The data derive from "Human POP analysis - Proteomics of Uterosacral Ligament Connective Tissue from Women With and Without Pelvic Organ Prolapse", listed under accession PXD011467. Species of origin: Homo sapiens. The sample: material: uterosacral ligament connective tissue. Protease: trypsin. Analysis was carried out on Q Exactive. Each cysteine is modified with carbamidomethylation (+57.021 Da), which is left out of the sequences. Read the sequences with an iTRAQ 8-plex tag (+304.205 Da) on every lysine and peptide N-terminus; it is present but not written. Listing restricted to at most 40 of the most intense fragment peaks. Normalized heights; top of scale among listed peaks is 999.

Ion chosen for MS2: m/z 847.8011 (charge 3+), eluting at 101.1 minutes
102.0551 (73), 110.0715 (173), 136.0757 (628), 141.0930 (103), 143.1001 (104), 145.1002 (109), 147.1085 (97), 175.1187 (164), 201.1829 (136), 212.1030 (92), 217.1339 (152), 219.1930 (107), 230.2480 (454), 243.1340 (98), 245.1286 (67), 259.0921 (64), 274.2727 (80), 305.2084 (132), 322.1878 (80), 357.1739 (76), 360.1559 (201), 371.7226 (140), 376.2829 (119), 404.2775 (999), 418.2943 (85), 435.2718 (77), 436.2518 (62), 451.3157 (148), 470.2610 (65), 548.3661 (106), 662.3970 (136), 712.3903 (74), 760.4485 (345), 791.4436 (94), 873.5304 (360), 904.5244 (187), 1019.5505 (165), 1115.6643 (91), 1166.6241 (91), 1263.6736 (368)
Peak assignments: y(1) at 175.1187; y(2) at 322.1878; y(3) at 435.2718; y(5) at 662.3970; y(6) at 791.4436; y(7) at 904.5244; y(8) at 1019.5505; y(9) at 1166.6241; y(10) at 1263.6736; b(1) at 404.2775; b(5) at 760.4485; b(6) at 873.5304; b(8) at 1115.6643; a(1) at 376.2829; PF-CO internal at 217.1339; IE internal at 243.1340; PF internal at 245.1286; LEN internal at 357.1739; PFD internal at 360.1559; LENI internal at 470.2610; imm(E) at 102.0551; imm(Y) at 136.0757
Leading candidate: VPTTGIIEYPFDLENIIFR
Match probability: 99%
Modified residues: only the fixed ones
Elemental formula: C113[13C]7H185N26[15N]O33
Error: -0.7 ppm
Matched intensity: 67%
Cleavages seen: 13 of 18
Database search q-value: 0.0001
Measured neutral mass: 2540.381 Da
Order taken from the database: P2-G5, I7-E8, N15-I16